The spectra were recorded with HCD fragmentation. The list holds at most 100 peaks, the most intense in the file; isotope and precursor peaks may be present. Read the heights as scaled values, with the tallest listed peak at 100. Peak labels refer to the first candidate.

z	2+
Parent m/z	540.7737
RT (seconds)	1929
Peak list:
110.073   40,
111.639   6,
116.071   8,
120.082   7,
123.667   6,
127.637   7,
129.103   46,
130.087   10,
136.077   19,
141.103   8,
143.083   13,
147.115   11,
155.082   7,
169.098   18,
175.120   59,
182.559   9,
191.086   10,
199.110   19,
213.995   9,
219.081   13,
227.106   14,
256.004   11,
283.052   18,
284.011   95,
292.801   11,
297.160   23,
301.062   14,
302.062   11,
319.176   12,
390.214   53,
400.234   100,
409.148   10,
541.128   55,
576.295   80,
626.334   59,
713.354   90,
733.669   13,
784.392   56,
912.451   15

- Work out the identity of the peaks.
  175.120 [y1], 319.176 [y3], 390.214 [y4], 576.295 [y5], 713.354 [y6], 784.392 [y7], 912.451 [y8], 169.098 [b2], 297.160 [b3], 141.103 [a2], 110.073 [imm H]

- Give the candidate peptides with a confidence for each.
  {"PAQAHWASGR": "99%"}

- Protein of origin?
  Arf-GAP with SH3 domain, ANK repeat and PH domain-containing protein 3 (ASAP3, Q8TDY4), residues 716 to 725.

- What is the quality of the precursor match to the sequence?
  A theoretical m/z of 540.7703 puts the error at +6.3 ppm.

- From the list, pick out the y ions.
  y1, y3, y4, y5, y6, y7 and y8.

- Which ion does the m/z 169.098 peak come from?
  What appears at m/z 169.098 is b2, namely the first 2 residues (PA), charge 1+.